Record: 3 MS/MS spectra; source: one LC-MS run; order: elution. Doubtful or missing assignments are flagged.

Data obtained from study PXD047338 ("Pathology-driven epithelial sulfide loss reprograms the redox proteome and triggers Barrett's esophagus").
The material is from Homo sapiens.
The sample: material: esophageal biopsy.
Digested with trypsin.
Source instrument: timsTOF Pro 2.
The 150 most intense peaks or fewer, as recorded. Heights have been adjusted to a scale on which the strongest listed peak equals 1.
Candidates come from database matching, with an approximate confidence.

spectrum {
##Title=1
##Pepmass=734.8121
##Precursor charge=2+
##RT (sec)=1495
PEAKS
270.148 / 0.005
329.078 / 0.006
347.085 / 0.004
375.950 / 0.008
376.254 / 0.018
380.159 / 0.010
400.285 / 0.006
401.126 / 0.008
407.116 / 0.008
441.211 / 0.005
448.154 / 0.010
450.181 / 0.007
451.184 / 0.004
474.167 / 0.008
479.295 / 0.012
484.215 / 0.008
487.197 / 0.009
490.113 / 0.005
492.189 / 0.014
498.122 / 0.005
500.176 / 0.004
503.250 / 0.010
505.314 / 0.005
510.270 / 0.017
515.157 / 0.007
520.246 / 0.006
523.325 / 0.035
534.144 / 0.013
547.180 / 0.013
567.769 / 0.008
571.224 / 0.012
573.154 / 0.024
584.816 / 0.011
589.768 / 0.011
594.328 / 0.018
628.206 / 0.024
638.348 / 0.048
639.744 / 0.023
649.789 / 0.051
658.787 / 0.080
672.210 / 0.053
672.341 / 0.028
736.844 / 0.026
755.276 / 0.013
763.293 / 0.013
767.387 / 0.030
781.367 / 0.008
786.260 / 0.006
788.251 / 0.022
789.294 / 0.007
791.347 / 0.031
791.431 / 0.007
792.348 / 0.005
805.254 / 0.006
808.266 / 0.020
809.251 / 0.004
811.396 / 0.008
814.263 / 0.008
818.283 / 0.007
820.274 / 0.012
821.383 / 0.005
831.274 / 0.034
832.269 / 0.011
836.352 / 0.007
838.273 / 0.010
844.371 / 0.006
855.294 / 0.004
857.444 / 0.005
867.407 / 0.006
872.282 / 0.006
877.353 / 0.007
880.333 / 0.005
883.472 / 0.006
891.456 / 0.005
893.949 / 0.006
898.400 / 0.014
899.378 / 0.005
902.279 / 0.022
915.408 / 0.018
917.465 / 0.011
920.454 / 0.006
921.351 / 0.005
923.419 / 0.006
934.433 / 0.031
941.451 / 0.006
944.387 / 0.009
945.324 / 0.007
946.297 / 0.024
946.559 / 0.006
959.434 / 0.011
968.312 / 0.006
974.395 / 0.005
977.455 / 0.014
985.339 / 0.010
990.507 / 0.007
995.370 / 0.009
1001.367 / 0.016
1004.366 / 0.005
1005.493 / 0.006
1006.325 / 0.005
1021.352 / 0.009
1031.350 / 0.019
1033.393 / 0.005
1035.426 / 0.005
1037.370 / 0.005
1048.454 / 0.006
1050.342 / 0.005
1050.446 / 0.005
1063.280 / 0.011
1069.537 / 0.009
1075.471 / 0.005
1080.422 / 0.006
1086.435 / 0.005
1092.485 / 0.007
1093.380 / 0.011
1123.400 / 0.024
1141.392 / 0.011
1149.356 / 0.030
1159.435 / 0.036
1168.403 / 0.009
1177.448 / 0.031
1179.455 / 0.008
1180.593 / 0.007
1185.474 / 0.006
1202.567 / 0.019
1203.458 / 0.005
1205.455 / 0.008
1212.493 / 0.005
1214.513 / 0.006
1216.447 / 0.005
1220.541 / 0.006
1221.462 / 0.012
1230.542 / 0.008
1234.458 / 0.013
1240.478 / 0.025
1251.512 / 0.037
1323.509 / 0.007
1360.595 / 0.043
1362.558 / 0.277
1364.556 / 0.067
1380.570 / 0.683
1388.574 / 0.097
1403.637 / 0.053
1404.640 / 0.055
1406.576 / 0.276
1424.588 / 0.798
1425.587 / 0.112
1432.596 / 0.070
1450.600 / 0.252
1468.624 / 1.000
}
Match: TM[Oxidation]QDSVEDFKTK with an aluminium ion in place of three protons (+23.958 Da) (unlocalised)
Confidence in the match: 40%
Other possibilities: other (60%)
Assignments: precursor 1468.624, y(5) 638.348, y(4) 523.325, b(7) 831.274, y(6) 791.347, b(8) 946.297, y(3) 376.254, y(8) 977.455, b(10) 1221.462, b(9) 1093.380, y(8)-H2O 959.434, b(4)-H2O 474.167, y(9) 1092.485, y(10) 1220.541, y(6) iso1 792.348, b(10)-H2O 1203.458, y(4)-H2O 505.314

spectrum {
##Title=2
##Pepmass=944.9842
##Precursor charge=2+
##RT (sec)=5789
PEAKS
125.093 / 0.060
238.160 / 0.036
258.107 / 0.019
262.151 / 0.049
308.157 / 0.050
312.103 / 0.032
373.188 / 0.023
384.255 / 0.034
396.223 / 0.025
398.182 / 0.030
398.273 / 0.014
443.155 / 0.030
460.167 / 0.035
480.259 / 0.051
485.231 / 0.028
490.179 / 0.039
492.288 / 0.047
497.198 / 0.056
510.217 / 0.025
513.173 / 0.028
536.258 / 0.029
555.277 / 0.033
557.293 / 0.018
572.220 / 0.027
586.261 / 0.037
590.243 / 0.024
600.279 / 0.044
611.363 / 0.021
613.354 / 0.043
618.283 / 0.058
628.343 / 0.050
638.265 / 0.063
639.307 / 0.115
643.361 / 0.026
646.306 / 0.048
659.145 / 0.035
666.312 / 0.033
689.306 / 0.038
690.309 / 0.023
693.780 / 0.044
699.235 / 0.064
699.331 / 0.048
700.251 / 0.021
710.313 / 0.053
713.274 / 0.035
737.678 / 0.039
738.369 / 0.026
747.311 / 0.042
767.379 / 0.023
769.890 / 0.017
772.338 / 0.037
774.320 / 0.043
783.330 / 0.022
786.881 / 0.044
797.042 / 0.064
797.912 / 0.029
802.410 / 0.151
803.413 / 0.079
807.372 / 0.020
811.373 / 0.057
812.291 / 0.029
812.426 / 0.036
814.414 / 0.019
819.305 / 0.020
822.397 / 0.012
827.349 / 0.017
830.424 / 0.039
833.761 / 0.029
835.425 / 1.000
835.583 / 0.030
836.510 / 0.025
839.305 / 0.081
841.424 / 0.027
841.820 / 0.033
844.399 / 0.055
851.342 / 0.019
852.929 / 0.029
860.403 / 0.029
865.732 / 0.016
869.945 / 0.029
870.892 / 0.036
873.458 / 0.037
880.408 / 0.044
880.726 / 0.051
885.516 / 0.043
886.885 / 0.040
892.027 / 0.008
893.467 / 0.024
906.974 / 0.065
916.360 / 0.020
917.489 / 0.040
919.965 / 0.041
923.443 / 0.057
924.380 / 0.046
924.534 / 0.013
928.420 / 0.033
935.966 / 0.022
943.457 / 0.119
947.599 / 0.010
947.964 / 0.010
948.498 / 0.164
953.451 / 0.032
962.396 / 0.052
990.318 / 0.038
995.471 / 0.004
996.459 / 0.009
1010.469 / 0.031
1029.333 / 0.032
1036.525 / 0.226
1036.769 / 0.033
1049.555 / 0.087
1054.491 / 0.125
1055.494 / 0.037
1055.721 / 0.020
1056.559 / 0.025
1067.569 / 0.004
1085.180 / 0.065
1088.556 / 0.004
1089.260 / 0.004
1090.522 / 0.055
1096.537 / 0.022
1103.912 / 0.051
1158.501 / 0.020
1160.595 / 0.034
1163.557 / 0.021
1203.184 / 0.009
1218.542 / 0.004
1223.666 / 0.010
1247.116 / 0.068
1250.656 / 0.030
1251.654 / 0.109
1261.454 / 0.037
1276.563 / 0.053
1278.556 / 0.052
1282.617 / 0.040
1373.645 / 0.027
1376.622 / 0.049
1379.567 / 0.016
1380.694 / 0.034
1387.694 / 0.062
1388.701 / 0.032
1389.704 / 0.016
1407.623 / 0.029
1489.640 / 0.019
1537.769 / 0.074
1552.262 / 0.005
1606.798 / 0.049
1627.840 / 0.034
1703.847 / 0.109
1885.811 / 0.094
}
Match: LATQSN[Ammonia-loss]EITIPVTFESR
Confidence in the match: 25%
Other possibilities: LATQ[Ammonia-loss]SNEITIPVTFESR (10%); other (65%)
Positional isomers that this scan does not fully resolve.
Assignments, taking the likeliest candidate: y(7) 835.425, b(10)-H2O 1036.525, y(8) 948.498, y(14)++ 802.410, y(5) 639.307, y(9) 1049.555, b(9)-H2O 923.443, y(15)-NH3++ 844.399, b(7)-NH3 710.313, y(2) 262.151, b(15) 1627.840, b(12) 1250.656, y(15)++ 852.929, y(6) 738.369, b(4)-H2O 396.223, y(3)-H2O 373.188, precursor-H2O++ 935.966, b(8)-H2O 822.397

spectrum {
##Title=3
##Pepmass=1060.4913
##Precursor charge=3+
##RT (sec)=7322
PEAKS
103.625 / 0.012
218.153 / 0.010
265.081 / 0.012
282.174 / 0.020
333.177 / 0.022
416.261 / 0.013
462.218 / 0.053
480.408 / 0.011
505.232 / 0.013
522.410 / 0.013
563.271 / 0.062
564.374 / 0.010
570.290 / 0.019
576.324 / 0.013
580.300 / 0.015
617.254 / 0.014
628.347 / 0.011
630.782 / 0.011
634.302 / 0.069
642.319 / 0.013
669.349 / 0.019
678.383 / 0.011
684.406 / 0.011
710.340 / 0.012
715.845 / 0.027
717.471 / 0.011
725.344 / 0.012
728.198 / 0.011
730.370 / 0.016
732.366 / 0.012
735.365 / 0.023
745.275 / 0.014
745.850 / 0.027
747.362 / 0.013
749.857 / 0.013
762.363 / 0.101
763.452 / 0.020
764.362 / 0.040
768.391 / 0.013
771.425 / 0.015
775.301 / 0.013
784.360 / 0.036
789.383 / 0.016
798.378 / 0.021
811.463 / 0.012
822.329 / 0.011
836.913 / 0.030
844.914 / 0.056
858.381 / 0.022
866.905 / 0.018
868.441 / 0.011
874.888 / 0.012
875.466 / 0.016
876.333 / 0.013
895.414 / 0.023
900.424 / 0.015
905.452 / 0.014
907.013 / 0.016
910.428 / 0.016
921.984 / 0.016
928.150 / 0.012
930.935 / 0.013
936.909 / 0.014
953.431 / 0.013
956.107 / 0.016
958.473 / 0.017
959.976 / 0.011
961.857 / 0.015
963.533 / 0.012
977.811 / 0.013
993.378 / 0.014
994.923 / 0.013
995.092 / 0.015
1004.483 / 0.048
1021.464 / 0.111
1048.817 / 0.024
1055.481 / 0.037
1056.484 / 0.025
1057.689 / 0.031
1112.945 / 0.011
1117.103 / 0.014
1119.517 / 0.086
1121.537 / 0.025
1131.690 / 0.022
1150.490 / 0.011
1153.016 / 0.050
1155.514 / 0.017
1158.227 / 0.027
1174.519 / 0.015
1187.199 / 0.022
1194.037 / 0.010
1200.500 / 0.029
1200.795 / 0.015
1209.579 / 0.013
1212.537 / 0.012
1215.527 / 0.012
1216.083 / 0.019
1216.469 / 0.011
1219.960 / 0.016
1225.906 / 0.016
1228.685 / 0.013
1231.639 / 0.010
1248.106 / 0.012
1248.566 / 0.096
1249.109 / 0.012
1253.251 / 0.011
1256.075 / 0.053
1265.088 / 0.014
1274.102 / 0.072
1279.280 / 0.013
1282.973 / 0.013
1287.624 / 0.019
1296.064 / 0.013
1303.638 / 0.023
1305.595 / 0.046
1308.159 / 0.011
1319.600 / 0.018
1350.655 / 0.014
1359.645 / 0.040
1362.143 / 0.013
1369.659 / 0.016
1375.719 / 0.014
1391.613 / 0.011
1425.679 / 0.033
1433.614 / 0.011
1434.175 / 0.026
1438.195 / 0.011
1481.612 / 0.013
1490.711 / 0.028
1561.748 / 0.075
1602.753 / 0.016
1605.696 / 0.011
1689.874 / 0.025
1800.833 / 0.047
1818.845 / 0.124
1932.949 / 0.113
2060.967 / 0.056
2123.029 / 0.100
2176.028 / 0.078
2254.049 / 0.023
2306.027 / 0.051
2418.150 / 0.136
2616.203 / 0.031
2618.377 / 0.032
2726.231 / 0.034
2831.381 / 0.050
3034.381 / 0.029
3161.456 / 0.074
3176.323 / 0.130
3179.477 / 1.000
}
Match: ALEQQVEEM[Dioxidation]KTQLEELEDELQATEDAK
Confidence in the match: 75%
Other possibilities: other (25%)
Assignments: precursor 3179.477, b(20) 2418.150, b(15) 1818.845, y(7) 762.363, y(11) 1248.566, y(10) 1119.517, b(18) 2176.028, y(6) 634.302, y(5) 563.271, b(17) 2060.967, y(21)++ 1256.075, y(4) 462.218, b(19)++ 1153.016, y(9) 1004.483, b(15)-H2O 1800.833, y(22)++ 1305.595, b(23)++ 1359.645, y(13) 1490.711, y(13)++ 745.850, y(3) 333.177, y(15)-NH3++ 858.381, b(5) 570.290, b(6) 669.349, y(15)++ 866.905, b(11) 1319.600, y(23)++ 1369.659, y(24)+++ 956.107, b(8)-NH3 910.428, b(21)-NH3++ 1265.088, b(23)-H2O++ 1350.655, b(20)++ 1209.579, y(16)++ 930.935, y(2) 218.153